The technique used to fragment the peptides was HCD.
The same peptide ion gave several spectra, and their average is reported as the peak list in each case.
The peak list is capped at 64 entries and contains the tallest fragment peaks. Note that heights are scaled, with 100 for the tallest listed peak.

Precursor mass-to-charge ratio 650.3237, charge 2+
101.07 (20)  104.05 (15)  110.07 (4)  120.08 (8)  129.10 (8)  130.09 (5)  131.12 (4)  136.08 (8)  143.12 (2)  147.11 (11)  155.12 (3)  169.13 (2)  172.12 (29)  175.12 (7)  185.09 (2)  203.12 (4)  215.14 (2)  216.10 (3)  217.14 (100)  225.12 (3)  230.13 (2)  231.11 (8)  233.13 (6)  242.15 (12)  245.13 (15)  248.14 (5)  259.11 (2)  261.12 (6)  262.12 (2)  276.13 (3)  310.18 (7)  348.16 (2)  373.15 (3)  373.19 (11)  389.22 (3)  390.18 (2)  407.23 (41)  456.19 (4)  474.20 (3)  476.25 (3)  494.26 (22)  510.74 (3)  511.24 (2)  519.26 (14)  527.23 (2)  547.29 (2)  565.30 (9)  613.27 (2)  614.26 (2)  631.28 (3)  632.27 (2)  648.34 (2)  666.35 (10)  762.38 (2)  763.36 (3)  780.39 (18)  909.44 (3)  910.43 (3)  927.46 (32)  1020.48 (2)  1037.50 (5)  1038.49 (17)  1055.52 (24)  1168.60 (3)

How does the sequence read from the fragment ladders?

Precursor m/z = 650.3237, charge = 2+, neutral mass = 1298.633 Da.

y series, C-terminal residue first, counted from water plus a proton (19.018):
y1 147.11: +128.09 = K
y2 310.18: +163.07 = Y
y3 407.23: +97.05 = P
y4 494.26: +87.03 = S
y5 565.30: +71.04 = A
y6 666.35: +101.05 = T
y7 780.39: +114.04 = N
y8 927.46: +147.07 = F
y9 1055.52: +128.06 = Q
y10 1168.60: +113.08 = L/I
From the last y ion to the intact peptide (MH+): 131.04 = M

Beginning at a proton (1.007), read the b ions from the N-terminus:
b2 245.13: +244.12 = a gap that fits F + P, or L/I + M (order open)
b3 373.19: +128.06 = Q

The matched peptide reads MIQFNTASPYK and has a calculated mass of 1298.633 Da. The ladders do not distinguish L from I.

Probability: 99%
Fragment annotation: 101.07 [imm Q]; 104.05 [imm M]; 120.08 [imm F]; 129.10 [y1-H2O+]; 130.09 [y1-NH3+]; 136.08 [imm Y]; 147.11 [y1+]; 185.09 [internal-SP]; 216.10 [internal-NT]; 217.14 [a2+]; 233.13 [internal-PY-CO]; 242.15 [internal-IQ]; 245.13 [b2+]; 248.14 [internal-QF-CO]; 261.12 [internal-PY]; 262.12 [internal-FN]; 276.13 [internal-QF]; 310.18 [y2+]; 348.16 [internal-SPY]; 373.19 [b3+]; 389.22 [y3-H2O+]; 390.18 [internal-QFN]; 407.23 [y3+]; 476.25 [y4-H2O+]; 494.26 [y4+]; 519.26 [y9-H2O++]; 547.29 [y5-H2O+]; 565.30 [y5+]; 648.34 [y6-H2O+]; 666.35 [y6+]; 762.38 [y7-H2O+]; 763.36 [y7-NH3+]; 780.39 [y7+]; 909.44 [y8-H2O+]; 910.43 [y8-NH3+]; 927.46 [y8+]; 1037.50 [y9-H2O+]; 1038.49 [y9-NH3+]; 1055.52 [y9+]; 1168.60 [y10+]